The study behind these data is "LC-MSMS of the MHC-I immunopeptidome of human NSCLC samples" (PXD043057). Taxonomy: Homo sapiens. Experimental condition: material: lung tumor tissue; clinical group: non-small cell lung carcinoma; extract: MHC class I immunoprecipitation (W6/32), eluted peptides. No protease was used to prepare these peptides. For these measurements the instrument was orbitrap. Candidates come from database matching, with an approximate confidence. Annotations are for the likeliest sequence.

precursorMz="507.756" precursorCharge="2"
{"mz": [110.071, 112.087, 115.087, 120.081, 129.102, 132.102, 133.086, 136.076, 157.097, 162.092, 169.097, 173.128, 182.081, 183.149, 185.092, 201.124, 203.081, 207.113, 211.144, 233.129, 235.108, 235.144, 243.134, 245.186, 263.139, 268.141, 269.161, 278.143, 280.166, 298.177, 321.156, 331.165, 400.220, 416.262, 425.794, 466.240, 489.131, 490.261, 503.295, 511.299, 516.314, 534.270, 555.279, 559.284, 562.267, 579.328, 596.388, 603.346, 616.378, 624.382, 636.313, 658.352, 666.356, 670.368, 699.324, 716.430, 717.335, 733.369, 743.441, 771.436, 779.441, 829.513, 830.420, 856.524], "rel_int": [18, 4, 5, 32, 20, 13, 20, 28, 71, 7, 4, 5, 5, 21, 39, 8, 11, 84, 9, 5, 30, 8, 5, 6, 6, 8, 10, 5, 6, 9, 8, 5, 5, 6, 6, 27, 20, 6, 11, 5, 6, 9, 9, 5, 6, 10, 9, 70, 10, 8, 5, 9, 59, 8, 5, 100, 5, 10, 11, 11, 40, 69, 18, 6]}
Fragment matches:
- 157.097: a2
- 185.092: b2
- 120.081: imm F
- 136.076: imm Y
- 830.420: y7
- 110.071: imm H
- 132.102: y1
- 269.161: y2
- 733.369: y6
- 562.267: int PPYGF
- 699.324: int PPYGFH
- 636.313: y5
Possible sequences:
1. SPPPYGFHL 99%
PTMs: none | Chemical formula: C50H67N11O12 | Monoisotopic mass: 1013.4971 Da | Share of listed intensity explained: 23% | Bonds covered: 5 of 8 | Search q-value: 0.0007 | Protein's organism: Homo sapiens | Neutral mass: 1013.497 Da
Likely interfering peptide: SFLSIGARY, 2+, precursor 507.27. Ions: y1 182.081, b2 235.108, y4 466.240, y5 579.328, y6 666.356, y7 779.441